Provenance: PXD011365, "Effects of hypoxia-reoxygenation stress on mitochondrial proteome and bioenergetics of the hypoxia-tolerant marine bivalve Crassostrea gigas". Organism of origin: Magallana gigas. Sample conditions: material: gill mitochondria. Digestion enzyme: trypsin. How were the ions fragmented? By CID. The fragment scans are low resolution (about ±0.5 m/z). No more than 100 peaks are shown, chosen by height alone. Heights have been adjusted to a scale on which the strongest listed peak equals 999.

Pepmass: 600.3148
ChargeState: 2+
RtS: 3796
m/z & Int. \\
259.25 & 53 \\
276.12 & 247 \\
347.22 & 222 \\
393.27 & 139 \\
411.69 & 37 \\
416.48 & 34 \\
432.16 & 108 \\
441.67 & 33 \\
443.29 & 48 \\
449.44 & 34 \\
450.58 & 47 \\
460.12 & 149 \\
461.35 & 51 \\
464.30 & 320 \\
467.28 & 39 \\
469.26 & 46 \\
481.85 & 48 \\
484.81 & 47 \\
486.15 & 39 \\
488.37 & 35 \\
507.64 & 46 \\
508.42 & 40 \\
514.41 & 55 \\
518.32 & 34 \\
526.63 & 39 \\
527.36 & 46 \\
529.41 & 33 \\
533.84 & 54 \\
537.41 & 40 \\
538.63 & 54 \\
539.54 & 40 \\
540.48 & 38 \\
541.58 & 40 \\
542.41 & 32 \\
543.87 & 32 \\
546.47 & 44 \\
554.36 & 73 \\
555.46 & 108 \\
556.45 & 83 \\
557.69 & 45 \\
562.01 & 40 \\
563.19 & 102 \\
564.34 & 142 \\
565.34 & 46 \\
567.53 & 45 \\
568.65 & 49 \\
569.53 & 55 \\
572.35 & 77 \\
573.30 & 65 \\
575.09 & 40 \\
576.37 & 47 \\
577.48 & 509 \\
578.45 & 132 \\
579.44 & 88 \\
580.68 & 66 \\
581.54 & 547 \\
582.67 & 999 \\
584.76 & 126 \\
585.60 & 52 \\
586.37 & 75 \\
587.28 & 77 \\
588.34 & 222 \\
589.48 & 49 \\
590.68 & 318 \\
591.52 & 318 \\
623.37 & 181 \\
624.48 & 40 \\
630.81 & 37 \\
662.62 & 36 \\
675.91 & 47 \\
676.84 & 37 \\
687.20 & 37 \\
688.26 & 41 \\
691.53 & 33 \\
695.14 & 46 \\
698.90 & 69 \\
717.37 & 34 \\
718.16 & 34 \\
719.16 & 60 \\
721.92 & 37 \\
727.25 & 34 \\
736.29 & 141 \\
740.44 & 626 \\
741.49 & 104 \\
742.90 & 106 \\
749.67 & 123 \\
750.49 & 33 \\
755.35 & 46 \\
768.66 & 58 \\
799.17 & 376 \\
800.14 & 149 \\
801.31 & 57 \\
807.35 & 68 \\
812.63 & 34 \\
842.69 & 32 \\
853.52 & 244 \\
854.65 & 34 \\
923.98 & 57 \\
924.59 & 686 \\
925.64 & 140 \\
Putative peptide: FQALYIAW(+31.99)R
Chance of being right: 0.90
Alternatives: none
Molecular formula: C58H82N14O14
Calculated mass: 1198.6135 Da
Error: +1.3 ppm
Measured neutral mass: 1198.615 Da
Identified fragments:
- 259.25: b2-NH3
- 276.12: b2
- 347.22: b3
- 393.27: y2
- 443.29: b4-NH3
- 464.30: y3
- 577.48: y4
- 578.45: y4 isotope
- 623.37: b5
- 624.48: b5 isotope
- 740.44: y5
- 741.49: y5 isotope
- 853.52: y6
- 854.65: y6 isotope
- 924.59: y7
- 925.64: y7 isotope